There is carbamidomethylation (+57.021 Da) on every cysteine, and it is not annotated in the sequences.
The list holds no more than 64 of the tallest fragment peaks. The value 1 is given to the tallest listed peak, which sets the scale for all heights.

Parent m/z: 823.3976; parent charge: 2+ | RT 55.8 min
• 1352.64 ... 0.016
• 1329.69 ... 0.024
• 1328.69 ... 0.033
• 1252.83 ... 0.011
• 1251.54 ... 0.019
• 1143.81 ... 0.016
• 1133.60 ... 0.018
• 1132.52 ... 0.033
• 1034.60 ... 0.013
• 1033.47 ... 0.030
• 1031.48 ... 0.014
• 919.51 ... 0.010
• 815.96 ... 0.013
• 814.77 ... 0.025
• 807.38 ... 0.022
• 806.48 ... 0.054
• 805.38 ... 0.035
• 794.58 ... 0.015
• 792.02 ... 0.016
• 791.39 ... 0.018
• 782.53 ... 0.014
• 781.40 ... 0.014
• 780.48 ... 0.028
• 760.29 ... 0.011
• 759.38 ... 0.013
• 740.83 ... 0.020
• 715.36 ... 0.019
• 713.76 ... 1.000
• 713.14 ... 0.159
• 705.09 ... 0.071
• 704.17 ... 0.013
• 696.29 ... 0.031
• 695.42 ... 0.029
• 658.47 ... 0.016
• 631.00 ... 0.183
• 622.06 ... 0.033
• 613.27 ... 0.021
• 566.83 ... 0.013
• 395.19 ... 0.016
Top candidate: GYPPVVNHEEETKF (confidence 99%)
Chemical formula: C75H108N18O24
Monoisotopic mass: 1644.7784 Da
Backbone bonds with an ion: 6 of 13
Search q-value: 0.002
Taxon: Thermaerobacillus caldiproteolyticus
Measured neutral mass: 1644.781 Da
Stretches of unproven order: G1-Y2, P4-V5, N7-E11, K13-F14
Explained peaks:
713.76 y12 2+
1328.69 y11
1132.52 y9
1033.47 y8
1329.69 y11 isotope
613.27 b6
1251.54 b11
1133.60 y9 isotope
1352.64 b12
395.19 y3
1034.60 y8 isotope

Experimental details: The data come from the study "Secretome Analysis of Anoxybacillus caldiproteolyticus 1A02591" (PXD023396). The sample derives from Thermaerobacillus caldiproteolyticus. Conditions of this sample: strain: 1A02591; material: culture supernatant (secretome); medium: casein medium (0.3% casein, 0.2% yeast extract, artificial seawater, pH 7.5); time: 12 h growth at 55°C; extract: TCA/acetone precipitated proteins, trypsin digest; genome: JAEILW000000000. Proteolysis: trypsin. The instrument in this experiment was LTQ Orbitrap Elite; ions were fragmented by CID. Fragment masses are of low resolution, good to about 0.5 m/z.